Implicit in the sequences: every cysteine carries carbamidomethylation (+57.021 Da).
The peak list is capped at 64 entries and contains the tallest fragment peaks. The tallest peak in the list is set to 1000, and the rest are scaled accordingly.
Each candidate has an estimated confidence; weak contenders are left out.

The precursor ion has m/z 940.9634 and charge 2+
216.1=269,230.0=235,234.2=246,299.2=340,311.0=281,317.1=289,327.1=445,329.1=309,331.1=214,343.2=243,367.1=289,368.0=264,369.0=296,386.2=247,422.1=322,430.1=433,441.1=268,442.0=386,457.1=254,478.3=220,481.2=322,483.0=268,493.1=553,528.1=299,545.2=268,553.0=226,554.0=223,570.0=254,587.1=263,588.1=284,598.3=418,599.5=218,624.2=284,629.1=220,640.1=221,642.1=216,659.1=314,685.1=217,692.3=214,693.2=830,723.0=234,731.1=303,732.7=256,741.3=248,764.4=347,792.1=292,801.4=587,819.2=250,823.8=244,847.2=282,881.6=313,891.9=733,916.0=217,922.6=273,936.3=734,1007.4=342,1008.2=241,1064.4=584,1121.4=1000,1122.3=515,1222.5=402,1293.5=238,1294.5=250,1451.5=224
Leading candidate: LSQTSAATGGATAAAEASTSK (99%)
Chemical formula: C75H129N23O33; Precursor mass error: -0.0 ppm; Intensity explained: 41%; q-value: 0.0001; Measured neutral mass: 1879.912 Da
Annotation:
- y2, 234.2
- b3-H2O, 311.0
- y3-H2O, 317.1
- b3, 329.1
- y4, 422.1
- b4, 430.1
- y5, 493.1
- b6, 588.1
- b7-NH3, 642.1
- b7, 659.1
- y7, 693.2
- y8, 764.4
- y10, 936.3
- y11, 1007.4
- y11 isotope, 1008.2
- y12, 1064.4
- y13, 1121.4
- y13 isotope, 1122.3
- y14, 1222.5
- y15, 1293.5
- y17, 1451.5

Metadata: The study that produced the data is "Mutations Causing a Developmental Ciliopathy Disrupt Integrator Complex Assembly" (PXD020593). Species listed for the study: Drosophila melanogaster and Homo sapiens. Enzymatic digestion was performed using trypsin. Data acquired on Orbitrap Fusion. Fragments were measured at unit resolution, so match them within 0.5 m/z.